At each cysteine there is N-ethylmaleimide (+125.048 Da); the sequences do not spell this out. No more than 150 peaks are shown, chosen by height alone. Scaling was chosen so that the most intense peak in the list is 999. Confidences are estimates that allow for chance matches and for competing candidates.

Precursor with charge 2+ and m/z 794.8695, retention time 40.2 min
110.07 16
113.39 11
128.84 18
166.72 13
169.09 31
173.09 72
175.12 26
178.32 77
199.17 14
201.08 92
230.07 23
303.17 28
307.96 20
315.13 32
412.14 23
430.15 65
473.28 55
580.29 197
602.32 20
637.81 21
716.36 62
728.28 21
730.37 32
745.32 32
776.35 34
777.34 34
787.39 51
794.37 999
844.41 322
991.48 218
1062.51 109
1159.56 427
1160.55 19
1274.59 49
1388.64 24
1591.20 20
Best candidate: AENDPAFGANEGLQR (99%)
Modifications: none
Share of listed intensity explained: 60%
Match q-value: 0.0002
Order taken from the database: A1-E2, G12-L13
Peak labels: 1159.56 [y11] | 844.41 [y8] | 991.48 [y9] | 580.29 [y11²⁺] | 1062.51 [y10] | 201.08 [b2] | 173.09 [a2] | 430.15 [b4] | 716.36 [y6] | 473.28 [y4] | 787.39 [y7] | 1274.59 [y12] | 745.32 [b7] | 315.13 [b3] | 169.09 [internal PA] | 303.17 [y2] | 175.12 [y1] | 1388.64 [y13] | 412.14 [b4-H2O] | 230.07 [internal ND] | 728.28 [b7-NH3] | 637.81 [y12²⁺] | 602.32 [y5]

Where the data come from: Species listed for the study: Yarrowia lipolytica and Rhodotorula toruloides. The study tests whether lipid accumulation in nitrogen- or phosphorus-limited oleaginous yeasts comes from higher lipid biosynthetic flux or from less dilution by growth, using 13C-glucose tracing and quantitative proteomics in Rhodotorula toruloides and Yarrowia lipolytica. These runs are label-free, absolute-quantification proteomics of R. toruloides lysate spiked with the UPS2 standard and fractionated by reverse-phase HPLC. Conditions of this sample: strain: IFO0880; material: cells; method: label-free data-dependent acquisition, Orbitrap Fusion Lumos. Cleavage enzyme: trypsin. Fragmentation method: HCD.